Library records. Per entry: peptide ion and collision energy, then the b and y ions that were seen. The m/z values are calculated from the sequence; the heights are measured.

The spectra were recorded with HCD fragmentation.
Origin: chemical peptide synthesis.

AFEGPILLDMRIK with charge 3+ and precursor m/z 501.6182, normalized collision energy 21
219.1128 (0.160) (b2)
348.1554 (0.020) (b3)
547.3384 (0.020) (y4)
549.8388 (0.060) (y9++)
578.3495 (0.300) (y10++)
642.8708 (1.000) (y11++)
662.3654 (0.020) (y5)
716.4050 (0.100) (y12++)
775.4495 (0.030) (y6)
888.5335 (0.010) (y7)

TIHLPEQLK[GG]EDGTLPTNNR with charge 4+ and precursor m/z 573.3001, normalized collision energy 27
175.1190 (0.010) (y1)
215.1390 (0.020) (b2)
289.1619 (0.010) (y2)
301.1562 (0.600) (y5++)
346.1923 (0.010) (b6++)
352.1979 (0.140) (b3)
357.6983 (0.030) (y6++)
392.2242 (0.010) (b9+++)
403.2048 (0.080) (y3)
410.2216 (0.030) (b7++)
465.2820 (0.170) (b4)
466.7636 (0.010) (b8++)
504.2525 (0.180) (y4)
587.8326 (0.030) (b9++)
601.3052 (1.000) (y5)
652.3539 (0.030) (b10++)
679.8366 (0.020) (y11++)
691.3774 (0.060) (b6)
709.8674 (0.030) (b11++)
736.3786 (0.020) (y12++)
738.3781 (0.050) (b12++)
788.9019 (0.160) (b13++)
819.4359 (0.090) (b7)
845.4440 (0.050) (b14++)
872.4584 (0.010) (y8)
932.5200 (0.100) (b8)
1174.6578 (0.020) (b9)

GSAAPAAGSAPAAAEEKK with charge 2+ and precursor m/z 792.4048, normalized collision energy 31
145.0608 (0.010) (b2)
147.1128 (0.020) (y1)
216.0979 (0.180) (b3)
275.2078 (0.050) (y2)
287.1350 (0.200) (b4)
384.1878 (0.090) (b5)
404.2504 (0.030) (y3)
455.2249 (0.140) (b6)
526.2620 (0.110) (b7)
533.2930 (0.030) (y4)
565.2960 (0.080) (y12++)
583.2834 (0.020) (b8)
600.8146 (0.030) (y13++)
604.3301 (0.060) (y5)
649.3409 (1.000) (y14++)
670.3155 (0.020) (b9)
675.3672 (0.050) (y6)
684.8595 (0.130) (y15++)
741.3526 (0.030) (b10)
746.4043 (0.020) (y7)
843.4570 (0.420) (y8)
914.4942 (0.120) (y9)
1001.5262 (0.110) (y10)
1058.5476 (0.390) (y11)
1129.5848 (0.240) (y12)
1200.6219 (0.130) (y13)
1297.6747 (0.580) (y14)

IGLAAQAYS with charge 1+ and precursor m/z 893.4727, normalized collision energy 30
171.1128 (0.353) (b2)
269.1132 (0.559) (y2)
284.1969 (0.912) (b3)
340.1503 (0.118) (y3)
355.2340 (0.912) (b4)
426.2711 (0.941) (b5)
468.2089 (0.412) (y4)
539.2460 (0.147) (y5)
554.3297 (0.912) (b6)
625.3668 (1.000) (b7)
788.4301 (0.235) (b8)

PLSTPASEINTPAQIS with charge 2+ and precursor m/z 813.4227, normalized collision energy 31
106.0499 (0.140) (y1)
211.1441 (0.600) (b2)
219.1339 (0.430) (y2)
298.1761 (0.310) (b3)
347.1925 (0.180) (y3)
399.2238 (0.530) (b4)
515.2824 (1.000) (y5)
567.3137 (0.210) (b6)
616.3301 (0.220) (y6)
654.3457 (0.130) (b7)
730.3730 (0.090) (y7)
783.3883 (0.410) (b8)
896.4724 (0.330) (b9)
1010.5153 (0.410) (b10)
1111.5630 (0.590) (b11)
1227.6216 (0.060) (y12)
1279.6528 (0.110) (b13)
1407.7114 (0.120) (b14)

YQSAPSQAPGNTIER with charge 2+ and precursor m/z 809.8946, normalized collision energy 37
175.1190 (0.130) (y1)
292.1292 (0.450) (b2)
304.1616 (0.030) (y2)
379.1612 (0.170) (b3)
393.7089 (0.030) (y7++)
417.2456 (0.030) (y3)
450.1983 (0.010) (b4)
518.2933 (0.030) (y4)
585.2991 (0.040) (y11++)
632.3362 (0.020) (y5)
689.3577 (0.040) (y6)
786.4105 (0.760) (y7)
857.4476 (0.280) (y8)
985.5061 (0.070) (y9)
1072.5382 (0.140) (y10)
1169.5909 (1.000) (y11)
1240.6281 (0.100) (y12)
1327.6600 (0.320) (y13)

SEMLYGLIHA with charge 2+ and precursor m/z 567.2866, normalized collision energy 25
217.0819 (0.640) (b2)
227.1139 (0.190) (y2)
340.1979 (0.080) (y3)
348.1224 (0.550) (b3)
459.2493 (0.070) (y8++)
461.2065 (0.190) (b4)
510.3035 (0.490) (y5)
673.3668 (1.000) (y6)
786.4509 (0.430) (y7)
917.4913 (0.460) (y8)

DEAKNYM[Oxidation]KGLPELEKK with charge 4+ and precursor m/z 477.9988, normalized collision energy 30
138.1075 (0.065) (y2++)
147.1128 (0.237) (y1)
202.6288 (0.011) (y3++)
245.0768 (0.656) (b2)
259.1708 (0.355) (y4++)
275.2078 (0.301) (y2)
316.1139 (0.065) (b3)
372.2185 (0.624) (y6++)
404.2504 (0.355) (y3)
421.8728 (0.054) (b11+++)
444.2089 (0.021) (b4)
451.2479 (0.043) (y11+++)
457.2713 (0.065) (y8++)
464.8870 (0.032) (b12+++)
489.2621 (0.065) (y12+++)
517.3344 (0.602) (y4)
521.3188 (0.151) (y9++)
527.2371 (0.086) (b9++)
531.9605 (0.151) (y13+++)
555.6395 (1.000) (y14+++)
558.2518 (0.075) (b5)
583.7792 (0.398) (b10++)
588.2942 (0.032) (b15+++)
598.6537 (0.054) (y15+++)
646.3770 (0.194) (y5)
676.3682 (0.043) (y11++)
696.8268 (0.204) (b12++)
721.3151 (0.065) (b6)
733.3896 (0.215) (y12++)
743.4298 (0.398) (y6)
753.3689 (0.021) (b13++)
868.3505 (0.021) (b7)
913.5353 (0.054) (y8)